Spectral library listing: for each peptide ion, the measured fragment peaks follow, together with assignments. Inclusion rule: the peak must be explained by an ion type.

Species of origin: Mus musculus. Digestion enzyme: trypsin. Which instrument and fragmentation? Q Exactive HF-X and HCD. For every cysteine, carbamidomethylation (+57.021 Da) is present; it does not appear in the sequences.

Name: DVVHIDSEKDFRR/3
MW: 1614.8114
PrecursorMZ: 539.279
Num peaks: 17
101.11 6 imm K
102.06 8 imm E
110.07 15 imm H
120.08 5 imm F
175.12 30 y1
187.11 100 a2
215.10 20 b2
239.65 22 y3 2+
361.21 6 y5 2+
434.89 31 y10 3+
451.23 6 b4
467.91 15 y11 3+
526.76 13 y8 2+
533.60 6 parent-NH3 3+
583.30 33 y9 2+
651.83 38 y10 2+
701.37 20 y11 2+
Assignment confidence: firm